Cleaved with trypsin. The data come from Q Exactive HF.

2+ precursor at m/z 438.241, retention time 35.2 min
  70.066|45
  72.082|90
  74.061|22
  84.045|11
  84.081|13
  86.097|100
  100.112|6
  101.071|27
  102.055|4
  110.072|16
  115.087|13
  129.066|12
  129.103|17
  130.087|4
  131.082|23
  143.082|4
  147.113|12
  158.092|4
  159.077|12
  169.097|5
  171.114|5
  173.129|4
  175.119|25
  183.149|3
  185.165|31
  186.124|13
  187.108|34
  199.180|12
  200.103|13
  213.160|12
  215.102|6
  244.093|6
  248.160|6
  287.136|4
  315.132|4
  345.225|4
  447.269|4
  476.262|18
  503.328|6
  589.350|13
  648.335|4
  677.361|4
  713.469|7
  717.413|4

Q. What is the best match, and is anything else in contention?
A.
* SAQIMGLR, probability 99%

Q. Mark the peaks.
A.
y1	175.119
y3	345.225
y4	476.262
y5	589.350
y6	717.413
b2	159.077
b3	287.136
y1-NH3	158.092
a2	131.082
Imm-Q-NH3	84.045
Imm-L/I	86.097
Imm-Q	101.071

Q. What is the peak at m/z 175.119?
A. m/z 175.119 is y1: the last residue (R), charge 1+.

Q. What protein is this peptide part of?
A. RimK family alpha-L-glutamate ligase (NMQ05_08345, A0ACD4BB04, Microbacterium maritypicum), residues 236 to 243.

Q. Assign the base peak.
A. At m/z 86.097 the ion is Imm-L/I, which denotes the immonium ion of leucine or isoleucine.

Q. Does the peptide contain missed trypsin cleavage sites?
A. No site was missed.